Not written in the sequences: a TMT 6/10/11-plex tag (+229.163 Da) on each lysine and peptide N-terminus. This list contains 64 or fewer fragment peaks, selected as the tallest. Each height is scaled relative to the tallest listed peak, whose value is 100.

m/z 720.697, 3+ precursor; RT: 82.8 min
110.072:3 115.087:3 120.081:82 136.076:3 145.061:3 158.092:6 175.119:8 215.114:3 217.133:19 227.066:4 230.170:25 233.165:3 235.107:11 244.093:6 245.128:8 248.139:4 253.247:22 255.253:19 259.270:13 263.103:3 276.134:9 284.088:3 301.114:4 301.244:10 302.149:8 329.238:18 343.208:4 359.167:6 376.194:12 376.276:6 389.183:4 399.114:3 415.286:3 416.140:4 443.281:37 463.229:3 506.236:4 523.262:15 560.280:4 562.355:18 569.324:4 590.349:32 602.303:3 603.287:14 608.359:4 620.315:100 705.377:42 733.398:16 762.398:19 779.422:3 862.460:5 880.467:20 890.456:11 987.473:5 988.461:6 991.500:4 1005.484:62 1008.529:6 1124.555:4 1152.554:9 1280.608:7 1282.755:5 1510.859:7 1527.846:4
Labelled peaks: 175.119: y1, 376.194: y4, 523.262: y5, 620.315: y6, 733.398: y7, 880.467: y8, 1008.529: y9, 329.238: b1, 443.281: b2, 590.349: b3, 705.377: b4, 762.398: b5, 890.456: b6, 1005.484: b7, 1152.554: b8, 1280.608: b9, 158.092: y1-NH3, 215.114: y2-NH3, 302.149: y3-NH3, 359.167: y4-NH3, 506.236: y5-NH3, 602.303: y6-H2O, 603.287: y6-NH3, 862.460: y8-H2O, 991.500: y9-NH3, 987.473: b7-H2O, 988.461: b7-NH3, 301.244: a1, 415.286: a2, 562.355: a3, 1124.555: a8, 145.061: internal-GS, 217.133: internal-PF-CO, 235.107: internal-FN[Deamidated]-CO, 244.093: internal-QD, 245.128: internal-PF, 248.139: internal-FQ-CO, 263.103: internal-FN[Deamidated], 276.134: internal-FQ, 301.114: internal-N[Deamidated]GQ, 389.183: internal-PFGS, 416.140: internal-N[Deamidated]GQD, 120.081: immonium F, 230.170: whole tag
Call: VNFN[Deamidated]GQDFQFIPFGSGR (confidence 99%)
Modified residues: deamidation on N4
Molecular formula: C97[13C]4H143N24[15N]O28
Calculated mass: 2159.0639 Da
Intensity explained: 85%
Bond coverage: 14 of 16
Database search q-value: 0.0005
Order not shown by the fragments: G14-G16

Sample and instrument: This sample is of Lathyrus oleraceus subsp. oleraceus origin. The sample: material: seed protein isolate. Protease used: trypsin. Instrument: Q Exactive.